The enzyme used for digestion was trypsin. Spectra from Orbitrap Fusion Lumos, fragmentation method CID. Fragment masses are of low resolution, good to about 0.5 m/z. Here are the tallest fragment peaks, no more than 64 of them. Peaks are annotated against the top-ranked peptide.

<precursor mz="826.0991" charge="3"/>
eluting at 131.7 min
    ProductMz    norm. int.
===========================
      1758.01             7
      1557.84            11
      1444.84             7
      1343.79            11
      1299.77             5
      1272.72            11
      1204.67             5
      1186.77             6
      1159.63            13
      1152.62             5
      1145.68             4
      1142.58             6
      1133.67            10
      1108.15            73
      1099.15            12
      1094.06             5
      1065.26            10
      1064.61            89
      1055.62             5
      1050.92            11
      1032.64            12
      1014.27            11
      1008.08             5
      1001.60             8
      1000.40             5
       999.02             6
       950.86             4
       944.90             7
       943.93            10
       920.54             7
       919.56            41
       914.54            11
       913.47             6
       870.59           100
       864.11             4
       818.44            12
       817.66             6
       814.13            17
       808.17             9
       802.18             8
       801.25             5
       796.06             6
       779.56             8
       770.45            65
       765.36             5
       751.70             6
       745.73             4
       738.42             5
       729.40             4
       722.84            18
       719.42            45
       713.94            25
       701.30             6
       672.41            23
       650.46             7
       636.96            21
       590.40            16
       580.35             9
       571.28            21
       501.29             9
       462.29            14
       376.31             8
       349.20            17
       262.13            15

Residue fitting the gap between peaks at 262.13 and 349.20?
Spacing 87.07 -> serine (S), residue mass 87.03.

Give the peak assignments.
262.13 is y2 | 349.20 is y3 | 462.29 is y4 | 501.29 is b8 2+ | 580.35 is b10 2+ | 590.40 is y5 | 636.96 is b11 2+ | 650.46 is y12-H2O 2+ | 672.41 is b12 2+ | 713.94 is b13-H2O 2+ | 719.42 is y6 | 722.84 is b13 2+ | 729.40 is b5 | 738.42 is y14 2+ | 770.45 is b14-H2O 2+ | 779.56 is b14 2+ | 818.44 is y7 | 870.59 is b16-H2O 2+ | 914.54 is b7 | 919.56 is y8 | 920.54 is y8 13C | 943.93 is b17 2+ | 999.02 is b18-H2O 2+ | 1001.60 is b8 | 1008.08 is b18 2+ | 1032.64 is y9 | 1055.62 is b19-H2O 2+ | 1064.61 is b19 2+ | 1099.15 is b20-H2O 2+ | 1108.15 is b20 2+ | 1133.67 is y10 | 1159.63 is b10 | 1186.77 is y11-H2O | 1204.67 is y11 | 1272.72 is b11 | 1299.77 is y12-H2O | 1343.79 is b12 | 1444.84 is b13 | 1557.84 is b14 | 1758.01 is b16

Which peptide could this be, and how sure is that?
(+229.16)-NSPNSGQSSALATLTVEQLSSR, 99%

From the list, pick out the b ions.
b5, b7, b8, b10, b11, b12, b13, b14, b16, b17, b18, b19 and b20.

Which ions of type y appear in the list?
y2, y3, y4, y5, y6, y7, y8, y9, y10, y11 and y14.

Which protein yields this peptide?
Glucocorticoid-induced transcript 1 protein (GLCCI1, Q86VQ1), residues 479 to 500.